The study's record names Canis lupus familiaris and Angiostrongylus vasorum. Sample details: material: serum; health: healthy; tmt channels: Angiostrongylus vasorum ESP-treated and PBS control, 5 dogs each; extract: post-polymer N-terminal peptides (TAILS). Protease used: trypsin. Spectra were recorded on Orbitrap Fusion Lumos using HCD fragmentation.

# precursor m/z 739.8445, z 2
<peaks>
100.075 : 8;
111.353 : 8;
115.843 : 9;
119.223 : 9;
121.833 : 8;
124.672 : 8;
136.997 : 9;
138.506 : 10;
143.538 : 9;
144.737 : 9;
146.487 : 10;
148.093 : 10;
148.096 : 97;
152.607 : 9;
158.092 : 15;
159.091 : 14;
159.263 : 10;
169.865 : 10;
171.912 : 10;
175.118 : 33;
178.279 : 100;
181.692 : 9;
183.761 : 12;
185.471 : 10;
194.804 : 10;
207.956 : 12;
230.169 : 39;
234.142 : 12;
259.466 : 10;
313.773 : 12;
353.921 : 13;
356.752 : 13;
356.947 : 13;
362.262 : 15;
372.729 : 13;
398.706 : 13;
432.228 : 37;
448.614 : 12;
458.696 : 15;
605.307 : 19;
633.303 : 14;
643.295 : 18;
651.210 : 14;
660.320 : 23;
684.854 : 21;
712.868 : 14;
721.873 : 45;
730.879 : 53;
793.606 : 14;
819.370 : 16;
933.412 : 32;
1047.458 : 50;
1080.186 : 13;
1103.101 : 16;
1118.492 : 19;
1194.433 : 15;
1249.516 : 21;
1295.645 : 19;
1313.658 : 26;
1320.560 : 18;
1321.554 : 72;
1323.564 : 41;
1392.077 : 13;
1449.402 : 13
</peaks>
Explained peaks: y1-NH3 (158.092) | immonium W (159.091) | y1 (175.118) | whole tag (230.169) | b2 (432.228) | y8-NH3++ (458.696) | a4 (605.307) | b4 (633.303) | y5-NH3 (643.295) | y5 (660.320) | b6 (819.370) | b7 (933.412) | y9 (1047.458) | b9 (1118.492)
Best match: (+229.16)-SDNSGENQGWR - 99%
Modified residues: a TMT 6/10/11-plex tag on the N-terminus
Elemental formula: C57[13C]4H92N19[15N]O23
Explained intensity: 26%
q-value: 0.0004
Neutral mass: 1477.674 Da
Residues whose order the peaks leave open: S1-D2, N3-S4, G5-E6, Q8-G9